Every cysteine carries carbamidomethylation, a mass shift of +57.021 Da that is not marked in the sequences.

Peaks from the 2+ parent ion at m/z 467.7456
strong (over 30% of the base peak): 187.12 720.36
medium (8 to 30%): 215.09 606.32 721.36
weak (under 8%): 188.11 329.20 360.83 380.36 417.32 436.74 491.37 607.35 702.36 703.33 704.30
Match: TINN[Deamidated]GSLSK (98%)
Modifications: deamidation on N4
Theoretical neutral mass: 933.4767 Da
Mass error: -0.1 ppm
Share of listed intensity explained: 96%
Bonds covered: 3 of 8
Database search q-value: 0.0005
Source protein: Uncharacterized protein (mhp173, Q601M9)
Location: 78-86
Precursor neutral mass: 933.477 Da
Order taken from the database: T1-I2, G5-K9
Peak annotations: {"a2+": 187.12, "b2+": 215.09, "y7++": 360.83, "y5+": 491.37, "y6+": 606.32, "y6+ isotope": 607.35, "y7-H2O+": 702.36, "y7-NH3+": 703.33, "y7-NH3+ isotope": 704.30, "y7+": 720.36, "y7+ isotope": 721.36}

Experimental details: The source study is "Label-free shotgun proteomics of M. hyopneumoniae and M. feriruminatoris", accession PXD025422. Organisms in this study: Mesomycoplasma hyopneumoniae 232 and Mycoplasma feriruminatoris. Sample conditions: strain: 232; material: cells; medium: Hayflick medium without glucose with 0.5% sodium pyruvate; time: 48 h growth. Cleaved with trypsin. The measurements used LTQ Orbitrap Velos as the mass spectrometer and CID for fragmentation. Fragment tolerance: 0.5 m/z.